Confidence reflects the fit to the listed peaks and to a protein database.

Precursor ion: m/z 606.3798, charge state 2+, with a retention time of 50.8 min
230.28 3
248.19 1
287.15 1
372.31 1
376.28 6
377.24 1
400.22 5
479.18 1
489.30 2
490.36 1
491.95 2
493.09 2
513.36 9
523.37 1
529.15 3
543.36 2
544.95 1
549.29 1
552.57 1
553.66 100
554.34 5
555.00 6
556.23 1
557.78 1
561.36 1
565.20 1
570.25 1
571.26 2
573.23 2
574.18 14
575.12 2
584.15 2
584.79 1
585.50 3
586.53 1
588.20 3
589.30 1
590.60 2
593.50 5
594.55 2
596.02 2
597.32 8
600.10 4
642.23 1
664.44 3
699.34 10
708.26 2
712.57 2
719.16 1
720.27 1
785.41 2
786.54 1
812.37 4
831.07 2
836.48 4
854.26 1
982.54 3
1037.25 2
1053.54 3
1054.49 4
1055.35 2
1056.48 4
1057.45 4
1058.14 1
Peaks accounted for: 376.28 [y1 +K[TMT6plex]] | 699.34 [y4 +GEH] | 812.37 [y5 +I] | 400.22 [b2 +[TMT6plex]-GI] | 836.48 [b6] | 513.36 [b3 or y2] | 597.32 [precursor-H2O 2+] | 377.24 [y1 13C]
ID: [TMT6plex]-GIIGEHK[TMT6plex] (0.55)
Measured neutral mass: 1210.745 Da

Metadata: The analysed material came from Paratrimastix pyriformis. Recorded for this sample: material: cells; tmt channels: differential centrifugation subcellular fractions (LOPIT). The protease used was trypsin. MS2 spectra: CID, acquired on Orbitrap Fusion. Fragments were measured at unit resolution, so match them within 0.5 m/z.